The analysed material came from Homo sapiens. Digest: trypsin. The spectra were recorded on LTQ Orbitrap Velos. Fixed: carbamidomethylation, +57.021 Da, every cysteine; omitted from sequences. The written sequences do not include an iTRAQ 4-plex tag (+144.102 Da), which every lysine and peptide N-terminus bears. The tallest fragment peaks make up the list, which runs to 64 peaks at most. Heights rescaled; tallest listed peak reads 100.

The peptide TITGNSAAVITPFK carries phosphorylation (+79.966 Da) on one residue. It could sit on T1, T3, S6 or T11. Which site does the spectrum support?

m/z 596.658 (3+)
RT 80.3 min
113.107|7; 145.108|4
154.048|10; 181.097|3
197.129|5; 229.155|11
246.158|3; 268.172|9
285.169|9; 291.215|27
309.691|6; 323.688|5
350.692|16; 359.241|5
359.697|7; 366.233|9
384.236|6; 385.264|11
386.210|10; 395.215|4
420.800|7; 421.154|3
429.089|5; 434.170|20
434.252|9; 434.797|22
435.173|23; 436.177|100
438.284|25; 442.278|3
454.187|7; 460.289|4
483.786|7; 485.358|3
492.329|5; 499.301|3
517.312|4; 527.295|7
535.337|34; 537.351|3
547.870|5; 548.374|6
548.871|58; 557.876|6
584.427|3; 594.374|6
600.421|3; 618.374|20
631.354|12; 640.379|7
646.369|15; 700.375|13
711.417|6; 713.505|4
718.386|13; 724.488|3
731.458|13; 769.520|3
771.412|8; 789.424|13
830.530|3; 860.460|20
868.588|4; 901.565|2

There is a fit between b6 at 718.386, b7 at 789.424 and b8 at 860.460 and T11, and none between b6 at 718.386, b7 at 789.424 and b8 at 860.460 and S6. It is T11, and not T3, that fits b6 at 718.386, b7 at 789.424 and b8 at 860.460. Modification at T11 explains b6 at 718.386, b7 at 789.424 and b8 at 860.460; modification at T1 does not. With the modification at T11, the peptide reads TITGNSAAVIT(+79.97)PFK.

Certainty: 99%
Peak identities:
mz,ion
535.34,y3
291.22,y1
438.28,y2
618.37,y4-H3PO4
860.46,b8
718.39,b6
700.38,b6-H2O
731.46,y5-H3PO4
789.42,b7
631.35,b5
268.17,y3++
366.23,y5-H3PO4++
771.41,b7-H2O
309.69,y4-H3PO4++
359.24,b2
517.31,b4
145.11,intact tag
460.29,b3
499.30,b4-H2O
246.16,b1
830.53,y6-H3PO4
442.28,b3-H2O
901.57,y7-H3PO4